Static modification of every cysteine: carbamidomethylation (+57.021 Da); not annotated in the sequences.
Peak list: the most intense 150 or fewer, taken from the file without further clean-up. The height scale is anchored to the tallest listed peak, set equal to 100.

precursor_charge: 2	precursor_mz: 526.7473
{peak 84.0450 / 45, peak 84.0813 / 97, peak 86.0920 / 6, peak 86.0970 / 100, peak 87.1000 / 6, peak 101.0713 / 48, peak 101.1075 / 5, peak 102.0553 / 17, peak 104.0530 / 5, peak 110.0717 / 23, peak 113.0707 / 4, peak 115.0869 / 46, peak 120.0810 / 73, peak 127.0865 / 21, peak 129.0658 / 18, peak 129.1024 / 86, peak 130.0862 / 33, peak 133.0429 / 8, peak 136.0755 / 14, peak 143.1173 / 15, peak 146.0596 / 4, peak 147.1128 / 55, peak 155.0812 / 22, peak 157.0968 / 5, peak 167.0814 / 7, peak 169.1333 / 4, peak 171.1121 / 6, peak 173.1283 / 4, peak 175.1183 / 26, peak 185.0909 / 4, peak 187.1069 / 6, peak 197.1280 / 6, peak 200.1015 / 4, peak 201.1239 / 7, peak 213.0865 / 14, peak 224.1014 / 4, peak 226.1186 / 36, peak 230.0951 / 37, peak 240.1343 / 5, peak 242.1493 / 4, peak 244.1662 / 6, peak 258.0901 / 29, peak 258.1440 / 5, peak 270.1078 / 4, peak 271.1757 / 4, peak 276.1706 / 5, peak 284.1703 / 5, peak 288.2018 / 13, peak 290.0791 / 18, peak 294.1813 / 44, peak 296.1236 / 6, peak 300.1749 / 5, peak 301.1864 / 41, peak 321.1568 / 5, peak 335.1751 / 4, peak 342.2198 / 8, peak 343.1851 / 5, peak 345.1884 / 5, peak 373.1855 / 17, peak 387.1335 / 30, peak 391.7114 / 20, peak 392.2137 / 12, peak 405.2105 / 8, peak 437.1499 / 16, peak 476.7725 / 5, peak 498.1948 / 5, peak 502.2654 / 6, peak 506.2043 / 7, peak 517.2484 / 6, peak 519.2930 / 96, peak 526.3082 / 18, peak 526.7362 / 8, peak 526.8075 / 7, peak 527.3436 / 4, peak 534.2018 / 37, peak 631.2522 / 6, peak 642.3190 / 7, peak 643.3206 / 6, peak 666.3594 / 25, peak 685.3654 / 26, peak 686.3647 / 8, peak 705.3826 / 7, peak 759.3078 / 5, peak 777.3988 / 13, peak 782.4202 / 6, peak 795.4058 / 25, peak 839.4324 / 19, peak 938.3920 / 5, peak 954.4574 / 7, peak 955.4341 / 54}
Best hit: PCEFPQFK
Confidence: 99%
Modified residues: only the fixed ones
Chemical formula: C49H69N11O13S
Calculated monoisotopic mass: 1051.4797 Da
Precursor mass error: +0.3 ppm
Intensity explained: 56%
Bonds covered: 7 of 7
Precursor neutral mass: 1051.480 Da
Fragment ions: immonium E-H2O 84.0450; immonium K-NH3 84.0813; immonium Q 101.0713; immonium K 101.1075; immonium E 102.0553; immonium F 120.0810; y1-H2O 129.1024; y1-NH3 130.0862; immonium C(cam) 133.0429; y1 147.1128; a2 230.0951; b2 258.0901; y2-H2O 276.1706; y2 294.1813; internal FPQ 373.1855; b3 387.1335; y3-NH3 405.2105; internal CEF 437.1499; y4-NH3 502.2654; a4 506.2043; y4 519.2930; b4 534.2018; b5 631.2522; y5 666.3594; b6 759.3078; y6-H2O 777.3988; y6 795.4058; y7 955.4341

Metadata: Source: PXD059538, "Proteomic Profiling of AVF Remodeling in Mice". Species: Mus musculus. Sample conditions: material: inferior vena cava tissue; time: postoperative day 7. Digestion: trypsin. MS used: Q Exactive HF.